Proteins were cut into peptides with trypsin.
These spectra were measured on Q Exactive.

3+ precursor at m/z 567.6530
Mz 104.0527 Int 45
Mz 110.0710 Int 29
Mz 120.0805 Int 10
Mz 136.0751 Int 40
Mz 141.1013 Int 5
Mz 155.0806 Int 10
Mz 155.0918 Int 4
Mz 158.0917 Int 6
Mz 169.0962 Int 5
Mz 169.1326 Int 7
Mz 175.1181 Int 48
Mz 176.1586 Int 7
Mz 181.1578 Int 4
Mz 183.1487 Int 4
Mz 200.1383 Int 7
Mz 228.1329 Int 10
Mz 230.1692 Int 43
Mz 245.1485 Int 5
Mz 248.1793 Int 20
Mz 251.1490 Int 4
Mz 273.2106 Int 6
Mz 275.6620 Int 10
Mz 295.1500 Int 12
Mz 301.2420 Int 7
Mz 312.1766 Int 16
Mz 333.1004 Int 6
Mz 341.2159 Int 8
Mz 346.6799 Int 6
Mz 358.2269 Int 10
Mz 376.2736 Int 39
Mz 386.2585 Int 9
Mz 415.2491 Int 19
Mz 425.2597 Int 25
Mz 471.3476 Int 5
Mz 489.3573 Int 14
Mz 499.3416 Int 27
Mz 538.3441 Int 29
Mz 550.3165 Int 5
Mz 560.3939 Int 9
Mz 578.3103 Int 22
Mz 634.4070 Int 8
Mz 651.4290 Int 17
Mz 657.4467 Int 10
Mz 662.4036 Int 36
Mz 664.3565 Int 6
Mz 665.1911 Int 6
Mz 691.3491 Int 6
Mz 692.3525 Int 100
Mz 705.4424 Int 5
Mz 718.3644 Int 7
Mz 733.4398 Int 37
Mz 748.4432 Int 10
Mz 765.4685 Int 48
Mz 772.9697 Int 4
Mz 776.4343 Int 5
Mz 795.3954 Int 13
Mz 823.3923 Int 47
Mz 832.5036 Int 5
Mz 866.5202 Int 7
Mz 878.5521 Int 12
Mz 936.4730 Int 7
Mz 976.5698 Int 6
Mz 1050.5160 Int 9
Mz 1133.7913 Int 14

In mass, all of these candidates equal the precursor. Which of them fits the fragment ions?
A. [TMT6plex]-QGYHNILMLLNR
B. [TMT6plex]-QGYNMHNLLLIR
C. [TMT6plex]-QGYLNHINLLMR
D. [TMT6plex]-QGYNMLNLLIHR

D
Per candidate, the matched b and y ions number 4 for A, 7 for B, 4 for C and 14 for D.

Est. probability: 99%
Fragment annotation: 104.05 M immonium, 110.07 H immonium, 136.08 Y immonium, 158.09 y1-NH3, 175.12 y1, 200.14 int LN-CO, 228.13 int LN, 230.17 intact tag, 251.15 int IH, 295.15 y2-NH3, 312.18 y2, 341.22 int LNL, 358.23 b1, 415.25 b2, 425.26 y3, 538.34 y4, 550.32 a3, 578.31 b3, 651.43 y5, 664.36 a4, 692.35 b4, 748.44 y6-NH3, 765.47 y6, 795.40 a5, 823.39 b5, 878.55 y7, 936.47 b6, 1050.52 b7